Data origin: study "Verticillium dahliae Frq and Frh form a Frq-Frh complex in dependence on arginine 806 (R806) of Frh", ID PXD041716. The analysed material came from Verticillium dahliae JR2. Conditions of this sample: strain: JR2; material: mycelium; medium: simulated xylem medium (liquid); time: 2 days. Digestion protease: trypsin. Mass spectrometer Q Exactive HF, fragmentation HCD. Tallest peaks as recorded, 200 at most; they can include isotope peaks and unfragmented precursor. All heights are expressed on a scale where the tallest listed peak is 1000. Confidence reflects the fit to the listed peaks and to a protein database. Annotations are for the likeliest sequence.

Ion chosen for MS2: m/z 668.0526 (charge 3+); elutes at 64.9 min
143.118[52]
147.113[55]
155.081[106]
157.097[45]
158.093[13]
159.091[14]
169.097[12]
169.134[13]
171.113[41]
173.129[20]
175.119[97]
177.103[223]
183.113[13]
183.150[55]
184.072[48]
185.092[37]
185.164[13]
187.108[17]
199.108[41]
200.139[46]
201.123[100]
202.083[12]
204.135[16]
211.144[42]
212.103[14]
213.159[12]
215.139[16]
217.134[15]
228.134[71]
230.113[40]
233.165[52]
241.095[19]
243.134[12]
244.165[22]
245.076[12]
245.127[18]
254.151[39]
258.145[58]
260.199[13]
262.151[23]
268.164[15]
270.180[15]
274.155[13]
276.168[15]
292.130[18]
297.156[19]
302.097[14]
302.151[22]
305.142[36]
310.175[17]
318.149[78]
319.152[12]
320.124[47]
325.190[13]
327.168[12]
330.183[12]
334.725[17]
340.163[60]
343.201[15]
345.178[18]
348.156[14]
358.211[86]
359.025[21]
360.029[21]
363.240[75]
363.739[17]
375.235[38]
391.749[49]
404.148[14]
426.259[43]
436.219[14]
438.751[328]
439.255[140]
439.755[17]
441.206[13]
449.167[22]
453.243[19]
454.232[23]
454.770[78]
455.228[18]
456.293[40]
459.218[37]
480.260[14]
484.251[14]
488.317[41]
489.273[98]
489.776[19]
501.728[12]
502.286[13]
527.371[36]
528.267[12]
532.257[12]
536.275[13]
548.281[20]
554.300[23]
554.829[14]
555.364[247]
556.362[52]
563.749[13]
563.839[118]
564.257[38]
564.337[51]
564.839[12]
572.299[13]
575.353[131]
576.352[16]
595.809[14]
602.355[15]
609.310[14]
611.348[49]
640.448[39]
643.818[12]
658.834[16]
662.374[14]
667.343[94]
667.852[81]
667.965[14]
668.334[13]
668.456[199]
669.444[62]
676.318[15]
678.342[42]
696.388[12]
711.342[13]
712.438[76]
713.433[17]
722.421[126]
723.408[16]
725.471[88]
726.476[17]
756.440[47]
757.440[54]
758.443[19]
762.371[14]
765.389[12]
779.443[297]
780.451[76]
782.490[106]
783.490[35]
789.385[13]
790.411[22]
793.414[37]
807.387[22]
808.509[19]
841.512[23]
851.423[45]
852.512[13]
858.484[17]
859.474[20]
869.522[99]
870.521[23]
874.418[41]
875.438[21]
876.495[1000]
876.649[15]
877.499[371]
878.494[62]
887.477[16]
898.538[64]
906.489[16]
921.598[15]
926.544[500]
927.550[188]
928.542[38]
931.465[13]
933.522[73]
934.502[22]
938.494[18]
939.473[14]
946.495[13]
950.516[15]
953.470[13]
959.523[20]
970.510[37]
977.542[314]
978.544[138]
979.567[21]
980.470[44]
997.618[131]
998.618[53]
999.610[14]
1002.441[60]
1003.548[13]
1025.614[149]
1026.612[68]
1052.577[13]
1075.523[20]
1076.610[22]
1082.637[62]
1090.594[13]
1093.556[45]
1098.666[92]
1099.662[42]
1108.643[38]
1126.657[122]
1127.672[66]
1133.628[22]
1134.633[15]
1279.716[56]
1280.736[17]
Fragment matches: internal LG-CO 143.12, internal PG 155.08, internal GV 157.10, y1-NH3 158.09, internal VS-H2O 169.10, internal LG 171.11, internal SL-CO 173.13, y1 175.12, internal SL-H2O 183.11, internal GGS-H2O 184.07, internal LV-CO 185.16, internal VS 187.11, internal TP 199.11, internal SL 201.12, internal GGS 202.08, internal LV 213.16, internal LGG 228.13, y2-NH3 245.13, internal GVT 258.15, y2 262.15, internal VLG 270.18, internal GFS 292.13, internal PGF 302.15, b6(2+) 334.73, internal SGVT 345.18, y3-NH3 358.21, b7(2+) 363.24, b7(2+) 13C 363.74, y3 375.24, b8(2+) 391.75, b9-H2O(2+) 426.26, y8(2+) 438.75, y8(2+) 13C 439.26, y8(2+) 13C2 439.76, b10-H2O(2+) 454.77, b4 456.29, y4 488.32, y9(2+) 489.27, y9(2+) 13C 489.78, a5 527.37, b12-H2O(2+) 554.83, b5 555.36, b5 13C 556.36, b12(2+) 563.84, b12(2+) 13C 564.34, b12(2+) 13C2 564.84, y5 575.35, y5 13C 576.35, p-NH3(3+) 662.37, y6 722.42, b7 725.47, b7 13C 726.48, y7 779.44, y7 13C 780.45, b8 782.49, b8 13C 783.49, y8-H2O 858.48, y8-NH3 859.47, b9 869.52, b9 13C 870.52, y8 876.50, y8 13C 877.50, y8 13C2 878.49, b10 926.54, b10 13C 927.55, y9-H2O 959.52, y9 977.54, y9 13C 978.54, a11 997.62, a11 13C 998.62, b11 1025.61, b11 13C 1026.61, y10 1076.61, a12 1098.67, a12 13C 1099.66, b12-H2O 1108.64, b12 1126.66, y11 1133.63, y11 13C 1134.63, b14 1280.74
Best hit: RVSLVLGGSGVTPGFSLLSR (99%)
Modified residues: none
Molecular formula: C89H152N26O26
Precursor error: -0.6 ppm
Bond coverage: 16 of 19
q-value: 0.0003
Observed mass: 2001.136 Da
Order taken from the database: R1-L4